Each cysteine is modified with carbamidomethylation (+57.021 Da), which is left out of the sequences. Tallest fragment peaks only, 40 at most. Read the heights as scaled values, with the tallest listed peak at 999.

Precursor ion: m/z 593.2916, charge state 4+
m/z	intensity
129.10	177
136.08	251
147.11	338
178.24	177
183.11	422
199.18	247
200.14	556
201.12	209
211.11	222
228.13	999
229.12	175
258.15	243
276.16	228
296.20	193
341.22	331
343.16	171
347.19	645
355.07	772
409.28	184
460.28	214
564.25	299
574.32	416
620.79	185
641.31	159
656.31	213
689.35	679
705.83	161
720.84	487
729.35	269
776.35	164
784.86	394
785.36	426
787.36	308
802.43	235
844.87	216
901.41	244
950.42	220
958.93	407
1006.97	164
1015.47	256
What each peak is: y1 = 147.11 | y2 = 276.16 | y3 = 347.19 | y4 = 460.28 | y5 = 574.32 | y6 = 689.35 | y7 = 802.43 | y12++ = 705.83 | y13++ = 787.36 | y14++ = 844.87 | y15++ = 901.41 | y16++ = 958.93 | y17++ = 1015.47 | b2 = 228.13 | b3 = 341.22 | y1-H2O = 129.10 | y2-H2O = 258.15 | y16-NH3++ = 950.42 | y17-NH3++ = 1006.97 | b2-NH3 = 211.11 | a2 = 200.14 | int(LD-CO) = 201.12 | int(LD) = 229.12 | int(LDN) = 343.16 | imm Y = 136.08
First choice: LNLLDLDYELAEQLDNIAEK with a calcium ion in place of two protons (+37.947 Da) (unlocalised) 90%

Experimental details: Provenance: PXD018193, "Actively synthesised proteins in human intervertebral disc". Biological source: Homo sapiens. Sample details: material: nucleus pulposus; treatment: ex vivo explant culture with heavy arginine and lysine in hypoxia (1% oxygen); time: 7 days; medium: arginine- and lysine-free alpha-MEM with 10% dialysed FBS, Arg6 and Lys4. The peptides result from digestion with trypsin. Spectra were recorded on Orbitrap Fusion Lumos using HCD fragmentation.